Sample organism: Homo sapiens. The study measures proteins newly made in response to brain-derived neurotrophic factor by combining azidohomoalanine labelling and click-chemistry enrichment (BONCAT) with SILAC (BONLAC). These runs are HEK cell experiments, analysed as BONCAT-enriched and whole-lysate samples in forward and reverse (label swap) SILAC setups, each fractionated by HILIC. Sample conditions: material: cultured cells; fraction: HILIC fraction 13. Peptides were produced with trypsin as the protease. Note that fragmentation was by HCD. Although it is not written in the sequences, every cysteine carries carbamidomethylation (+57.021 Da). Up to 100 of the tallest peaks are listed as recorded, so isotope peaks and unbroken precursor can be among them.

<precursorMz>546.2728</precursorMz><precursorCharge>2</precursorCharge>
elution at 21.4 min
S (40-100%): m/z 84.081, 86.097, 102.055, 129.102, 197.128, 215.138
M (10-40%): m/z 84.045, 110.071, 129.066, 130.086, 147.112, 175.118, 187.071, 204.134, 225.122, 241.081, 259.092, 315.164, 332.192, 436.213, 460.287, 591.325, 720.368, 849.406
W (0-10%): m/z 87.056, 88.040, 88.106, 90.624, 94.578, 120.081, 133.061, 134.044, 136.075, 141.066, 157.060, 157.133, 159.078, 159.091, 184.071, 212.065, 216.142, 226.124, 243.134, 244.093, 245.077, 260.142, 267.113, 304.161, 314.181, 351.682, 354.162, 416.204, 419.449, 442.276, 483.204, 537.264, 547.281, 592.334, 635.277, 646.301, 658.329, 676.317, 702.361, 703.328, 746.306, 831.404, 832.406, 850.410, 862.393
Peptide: EIEEMKQGK
Assignment confidence: firm, 99%
Molecular formula: C45H78N12O17S
Theoretical neutral mass: 1090.5329 Da
Precursor error: -1.7 ppm
Intensity explained: 70%
Species: Homo sapiens
Order not fixed by the main ion series: E1-I2
Peak identities: imm. E-18 (84.045) | imm. K-17 (84.081) | imm. L/I (86.097) | a1 (102.055) | y1-18 (129.102) | y1-17 (130.086) | y1 (147.112) | y2 (204.134) | a2 (215.138) | a2 M+1 (216.142) | b2-18 (225.122) | b2-18 M+1 (226.124) | internal EE-18 (241.081) | b2 (243.134) | internal EE (259.092) | internal MK (260.142) | y3-18 (314.181) | y3-17 (315.164) | y3 (332.192) | y6-18^2 (351.682) | b3-18 (354.162) | y7-18^2 (416.204) | y4-18 (442.276) | y4 (460.287) | b4-18 (483.204) | precursor-18^2 (537.264) | y5 (591.325) | y6-18 (702.361) | y6 (720.368) | y7-18 (831.404) | y7-18 M+1 (832.406) | y7 (849.406) | y7 M+1 (850.410)